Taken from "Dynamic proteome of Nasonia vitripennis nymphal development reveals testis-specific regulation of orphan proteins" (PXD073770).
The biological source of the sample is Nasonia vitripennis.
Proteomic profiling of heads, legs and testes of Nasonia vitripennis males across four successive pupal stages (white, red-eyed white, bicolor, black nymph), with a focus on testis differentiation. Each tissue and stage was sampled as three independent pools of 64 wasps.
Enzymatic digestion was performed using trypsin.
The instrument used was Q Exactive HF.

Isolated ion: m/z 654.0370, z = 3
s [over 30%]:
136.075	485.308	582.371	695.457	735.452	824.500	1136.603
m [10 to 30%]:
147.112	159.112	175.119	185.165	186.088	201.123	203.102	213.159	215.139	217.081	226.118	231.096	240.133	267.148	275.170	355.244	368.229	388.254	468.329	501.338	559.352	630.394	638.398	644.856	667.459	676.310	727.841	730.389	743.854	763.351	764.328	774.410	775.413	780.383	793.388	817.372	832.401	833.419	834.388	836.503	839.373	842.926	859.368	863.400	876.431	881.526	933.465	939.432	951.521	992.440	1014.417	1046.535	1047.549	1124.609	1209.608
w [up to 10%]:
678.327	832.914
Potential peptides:
  RVVINIEGQDTPHLLGAK, 99%
PTMs: none | Theoretical neutral mass: 1959.0902 Da | Precursor error: -0.5 ppm | Explained intensity: 49% | Taxon: Nasonia vitripennis | Cleavage: one end was not made by the enzyme | Residues the ladder does not order: R1-V3, G16-A17
Labelled peaks:
147.112  y1
185.165  internal VI-CO
186.088  internal GQ
201.123  y2-NH3
213.159  internal VI
217.081  internal DT
275.170  y3
355.244  b3
368.229  y7++
388.254  y4
468.329  b4
501.338  y5
582.371  b5
638.398  y6
667.459  a6
695.457  b6
730.389  b13++
735.452  y7
824.500  b7
836.503  y8
881.526  b8
951.521  y9
1124.609  b10
1136.603  y11